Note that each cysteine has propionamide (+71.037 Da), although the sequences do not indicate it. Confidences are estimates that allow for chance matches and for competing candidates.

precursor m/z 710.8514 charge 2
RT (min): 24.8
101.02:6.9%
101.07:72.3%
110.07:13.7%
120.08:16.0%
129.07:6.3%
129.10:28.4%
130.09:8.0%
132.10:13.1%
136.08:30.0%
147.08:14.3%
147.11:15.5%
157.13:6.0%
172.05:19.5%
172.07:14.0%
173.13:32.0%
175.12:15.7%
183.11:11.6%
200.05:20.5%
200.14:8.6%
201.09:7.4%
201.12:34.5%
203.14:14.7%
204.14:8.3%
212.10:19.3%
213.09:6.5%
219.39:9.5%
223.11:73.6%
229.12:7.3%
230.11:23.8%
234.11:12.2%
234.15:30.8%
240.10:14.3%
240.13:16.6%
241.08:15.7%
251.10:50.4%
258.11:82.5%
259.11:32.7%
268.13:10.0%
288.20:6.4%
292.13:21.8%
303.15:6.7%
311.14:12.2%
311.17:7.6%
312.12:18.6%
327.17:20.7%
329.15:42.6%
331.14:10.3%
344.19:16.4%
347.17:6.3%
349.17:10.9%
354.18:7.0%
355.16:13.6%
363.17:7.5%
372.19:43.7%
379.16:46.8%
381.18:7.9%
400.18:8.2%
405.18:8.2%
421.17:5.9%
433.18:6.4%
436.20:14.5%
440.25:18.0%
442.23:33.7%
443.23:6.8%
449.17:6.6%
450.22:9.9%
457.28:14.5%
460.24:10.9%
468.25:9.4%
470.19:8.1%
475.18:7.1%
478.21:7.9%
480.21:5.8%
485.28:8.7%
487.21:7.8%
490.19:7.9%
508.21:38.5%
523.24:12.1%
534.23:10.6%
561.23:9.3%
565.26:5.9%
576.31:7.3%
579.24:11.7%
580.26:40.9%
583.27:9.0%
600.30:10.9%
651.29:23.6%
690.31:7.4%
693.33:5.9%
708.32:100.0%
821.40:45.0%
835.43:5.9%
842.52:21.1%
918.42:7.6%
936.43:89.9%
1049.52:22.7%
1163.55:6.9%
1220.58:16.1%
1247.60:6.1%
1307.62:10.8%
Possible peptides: {"LSGNIDLGAGSSDSK": "50%", "LSGNLDLGAGSSDSK": "50%"}
I/L variants: identical fragment masses.
Neutral mass: 1419.688 Da
Peaks accounted for (first sequence): 129.10 -> y1-H2O; 130.09 -> y1-NH3; 147.11 -> y1; 173.13 -> a2; 183.11 -> b2-H2O; 201.12 -> b2; 234.15 -> y2; 240.13 -> b3-H2O; 259.11 -> SGN internal; 344.19 -> a4; 349.17 -> y3; 354.18 -> b4-H2O; 355.16 -> b4-NH3; 372.19 -> b4; 400.18 -> GNID internal; 436.20 -> y4; 457.28 -> a5; 468.25 -> b5-NH3; 485.28 -> b5; 523.24 -> y5; 580.26 -> y6; 583.27 -> b6-NH3; 600.30 -> b6; 651.29 -> y7; 690.31 -> y8-H2O; 708.32 -> y8; 821.40 -> y9; 918.42 -> y10-H2O; 936.43 -> y10; 1049.52 -> y11; 1163.55 -> y12; 1220.58 -> y13

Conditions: Digestion of the proteins employed trypsin. Acquisition instrument: Q Exactive.